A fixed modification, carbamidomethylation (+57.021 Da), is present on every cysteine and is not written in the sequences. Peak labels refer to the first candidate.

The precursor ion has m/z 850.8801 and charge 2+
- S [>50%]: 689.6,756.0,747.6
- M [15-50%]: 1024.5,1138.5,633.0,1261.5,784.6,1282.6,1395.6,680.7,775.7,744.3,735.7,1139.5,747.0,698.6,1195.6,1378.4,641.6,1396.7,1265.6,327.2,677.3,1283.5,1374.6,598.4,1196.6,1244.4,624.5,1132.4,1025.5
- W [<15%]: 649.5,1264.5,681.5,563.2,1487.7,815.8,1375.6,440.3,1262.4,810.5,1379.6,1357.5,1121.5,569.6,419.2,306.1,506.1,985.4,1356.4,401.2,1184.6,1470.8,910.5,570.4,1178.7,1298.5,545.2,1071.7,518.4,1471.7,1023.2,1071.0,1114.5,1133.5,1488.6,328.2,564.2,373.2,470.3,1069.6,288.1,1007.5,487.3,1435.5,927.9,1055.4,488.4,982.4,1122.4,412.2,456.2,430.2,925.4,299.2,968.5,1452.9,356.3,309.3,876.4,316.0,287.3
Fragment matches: 306.1 y3 +DGD; 419.2 y4 +I; 563.2 y6 +GS; 677.3 y7 +N; 985.4 y10 +HGN; 1132.4 y11 +M[Oxidation]; 1261.5 y12 +E; 1374.6 y13 +I; 1487.7 y14 +L; 744.3 y14++; 327.2 b3 +NVL; 440.3 b4 +I; 910.5 b8; 1024.5 b9 +N; 1138.5 b10 +N; 1195.6 b11 +G; 598.4 b11++; 1282.6 b12 +S; 1395.6 b13 +I; 698.6 b13++; 756.0 b14++ +D; 784.6 b15++ +G; 288.1 y3-H2O; 401.2 y4-H2O; 545.2 y6-H2O; 968.5 y10-NH3; 1114.5 y11-H2O; 1244.4 y12-NH3; 1357.5 y13-NH3; 1007.5 b9-NH3; 1121.5 b10-NH3; 1178.7 b11-NH3; 1264.5 b12-H2O; 1265.6 b12-NH3; 299.2 a3; 412.2 a4; 564.2 y6 isotope; 1025.5 b9 isotope; 1122.4 b10-NH3 isotope; 1133.5 y11 isotope; 1139.5 b10 isotope; 1196.6 b11 isotope; 1262.4 y12 isotope; 1283.5 b12 isotope; 1375.6 y13 isotope; 1396.7 b13 isotope; 1488.6 y14 isotope
Call: NVLIEM[Oxidation]HGNNGSIDGD (0.99)
PTMs: oxidation on M6
Chemical formula: C68H109N21O28S
Explained intensity: 59%
From protein: DNA topoisomerase 4 subunit A (parC, Q45066)

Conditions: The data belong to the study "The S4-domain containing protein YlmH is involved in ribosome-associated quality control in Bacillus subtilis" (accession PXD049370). Sample: Bacillus subtilis subsp. subtilis str. 168. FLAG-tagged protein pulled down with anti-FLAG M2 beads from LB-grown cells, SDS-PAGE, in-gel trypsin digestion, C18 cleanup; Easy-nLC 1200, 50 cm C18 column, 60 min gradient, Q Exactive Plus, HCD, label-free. Sample conditions: strain: 168; material: cells; medium: LB; extract: anti-FLAG affinity pull-down, in-gel tryptic digest. The enzyme used for digestion was trypsin. Acquisition instrument: Q Exactive Plus. Fragments were measured at unit resolution, so match them within 0.5 m/z.